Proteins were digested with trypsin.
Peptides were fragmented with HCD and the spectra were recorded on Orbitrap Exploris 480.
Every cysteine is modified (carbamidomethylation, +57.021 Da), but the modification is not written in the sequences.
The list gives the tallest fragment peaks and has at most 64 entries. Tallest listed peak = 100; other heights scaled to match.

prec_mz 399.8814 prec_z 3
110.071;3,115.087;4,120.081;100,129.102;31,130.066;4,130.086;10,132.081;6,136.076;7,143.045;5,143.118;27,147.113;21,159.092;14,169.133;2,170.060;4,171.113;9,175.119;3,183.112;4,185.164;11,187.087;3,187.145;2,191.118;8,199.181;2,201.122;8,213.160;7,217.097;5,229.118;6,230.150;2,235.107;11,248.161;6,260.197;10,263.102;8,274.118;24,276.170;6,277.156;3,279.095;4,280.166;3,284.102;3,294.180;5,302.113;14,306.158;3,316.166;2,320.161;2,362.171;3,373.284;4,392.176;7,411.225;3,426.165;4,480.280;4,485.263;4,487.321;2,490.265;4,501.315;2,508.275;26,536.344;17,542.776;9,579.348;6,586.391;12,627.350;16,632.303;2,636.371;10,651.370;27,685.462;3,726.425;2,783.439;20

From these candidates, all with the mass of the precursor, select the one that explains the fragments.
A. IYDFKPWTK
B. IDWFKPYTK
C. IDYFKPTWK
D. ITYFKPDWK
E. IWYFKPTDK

Answer: B
Match counts for b and y ions: 5 for A, 9 for B, 5 for C, 2 for D and 2 for E.

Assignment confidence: almost certain
Interpreted peaks:
  120.081 F immonium
  129.102 y1-H2O
  130.086 y1-NH3
  136.076 Y immonium
  147.113 y1
  159.092 W immonium
  201.122 a2
  229.118 b2
  230.150 y2-H2O
  248.161 y2
  274.118 int(DW-CO)
  276.170 int(FK)
  302.113 int(DW)
  362.171 int(PYT)
  411.225 y3
  485.263 y7++
  490.265 y4-H2O
  508.275 y4
  542.776 y8++
  636.371 y5
  783.439 y6